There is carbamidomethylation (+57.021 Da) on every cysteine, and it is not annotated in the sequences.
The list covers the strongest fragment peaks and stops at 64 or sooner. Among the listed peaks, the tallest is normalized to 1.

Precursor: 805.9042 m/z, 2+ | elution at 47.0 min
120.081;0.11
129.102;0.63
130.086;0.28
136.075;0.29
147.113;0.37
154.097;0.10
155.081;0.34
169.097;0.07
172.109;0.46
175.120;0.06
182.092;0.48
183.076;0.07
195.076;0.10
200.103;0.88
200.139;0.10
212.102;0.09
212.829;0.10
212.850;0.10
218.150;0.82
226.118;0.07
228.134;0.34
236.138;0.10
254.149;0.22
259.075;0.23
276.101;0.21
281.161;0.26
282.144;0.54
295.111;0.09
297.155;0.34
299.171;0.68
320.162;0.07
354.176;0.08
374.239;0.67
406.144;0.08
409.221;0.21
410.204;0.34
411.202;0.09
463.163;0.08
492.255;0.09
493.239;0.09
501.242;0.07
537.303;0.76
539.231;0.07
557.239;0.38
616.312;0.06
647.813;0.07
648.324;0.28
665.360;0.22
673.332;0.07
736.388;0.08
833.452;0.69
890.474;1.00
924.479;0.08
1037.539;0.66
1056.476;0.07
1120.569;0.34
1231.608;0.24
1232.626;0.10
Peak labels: y1 147.113; y2 218.150; y4 374.239; y5 537.303; y6 665.360; y8 833.452; y9 890.474; y10 1037.539; b2 200.103; b3 299.171; y1-H2O 129.102; y1-NH3 130.086; y2-H2O 200.139; b2-H2O 182.092; b2-NH3 183.076; b3-H2O 281.161; b3-NH3 282.144; b4-H2O 409.221; b4-NH3 410.204; b5-NH3 557.239; a2 172.109; int. GP 155.081; int. PA 169.097; int. GPA 226.118; int. VQ 228.134; int. QM(ox) 276.101; int. M(ox)F 295.111; int. PAQ 297.155; int. YGV 320.162; int. GPAQ 354.176; int. PAQYGV 616.312; immonium F 120.081; immonium Y 136.075
Candidates, best first:
- QAVQM(ox)FGPAQYGVAK, 99%
PTMs: oxidation on M5
Theoretical neutral mass: 1609.7923 Da
Share of listed intensity explained: 81%
Backbone bonds with an ion: 10 of 14
Precursor neutral mass: 1609.794 Da

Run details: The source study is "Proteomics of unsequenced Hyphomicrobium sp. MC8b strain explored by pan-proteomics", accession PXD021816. In terms of species, the sample is from Hyphomicrobium sp. MC8b. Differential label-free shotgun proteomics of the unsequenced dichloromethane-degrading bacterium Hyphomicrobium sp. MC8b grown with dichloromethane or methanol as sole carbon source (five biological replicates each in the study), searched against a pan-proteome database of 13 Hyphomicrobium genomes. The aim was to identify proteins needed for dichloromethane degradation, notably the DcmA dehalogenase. The sample: strain: MC8b; material: cells; medium: mineral minimal medium; time: exponential phase; genome: PRJEB40967. The sample was digested using trypsin. Instrument = Q Exactive HF.